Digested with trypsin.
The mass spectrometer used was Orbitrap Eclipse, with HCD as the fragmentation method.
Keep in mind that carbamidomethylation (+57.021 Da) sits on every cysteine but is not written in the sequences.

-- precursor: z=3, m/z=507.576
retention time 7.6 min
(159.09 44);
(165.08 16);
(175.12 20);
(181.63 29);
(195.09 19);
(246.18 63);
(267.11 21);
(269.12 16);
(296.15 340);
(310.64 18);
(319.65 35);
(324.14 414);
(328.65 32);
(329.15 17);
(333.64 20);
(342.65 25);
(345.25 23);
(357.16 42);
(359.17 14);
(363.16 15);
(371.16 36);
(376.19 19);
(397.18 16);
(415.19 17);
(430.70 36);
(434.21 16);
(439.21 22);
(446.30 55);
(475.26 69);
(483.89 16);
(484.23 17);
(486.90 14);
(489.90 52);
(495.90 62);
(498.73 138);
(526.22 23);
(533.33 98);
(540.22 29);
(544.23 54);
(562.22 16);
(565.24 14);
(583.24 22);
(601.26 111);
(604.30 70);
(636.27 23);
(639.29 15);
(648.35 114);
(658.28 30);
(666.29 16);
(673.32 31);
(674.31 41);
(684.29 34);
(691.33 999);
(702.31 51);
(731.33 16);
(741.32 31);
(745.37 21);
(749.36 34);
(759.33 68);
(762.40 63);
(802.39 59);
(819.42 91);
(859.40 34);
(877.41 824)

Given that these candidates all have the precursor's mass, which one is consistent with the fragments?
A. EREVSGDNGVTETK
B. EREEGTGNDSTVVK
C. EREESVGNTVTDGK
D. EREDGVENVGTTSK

EREEGTGNDSTVVK, candidate B.

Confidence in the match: 99%
What each peak is: y2 = 246.18, b2-NH3 = 269.12, b6-H2O^2 = 342.65, y3 = 345.25, b7-H2O^2 = 371.16, b3-H2O = 397.18, b3 = 415.19, y4 = 446.30, b4-H2O = 526.22, y5 = 533.33, b4 = 544.23, b5-H2O = 583.24, b5 = 601.26, y6 = 648.35, a6 = 674.31, b6-H2O = 684.29, b6 = 702.31, a7 = 731.33, b7-H2O = 741.32, y7-NH3 = 745.37, b7 = 759.33, y7 = 762.40, y8-NH3 = 802.39, y8 = 819.42
Probably co-isolated: HWSEVNSR/2 at m/z 507.74, with y1 = 175.12, b2 = 324.14, y3 = 376.19, y4 = 475.26, b4 = 540.22, y5 = 604.30, b5 = 639.29, y6 = 691.33, y7 = 877.41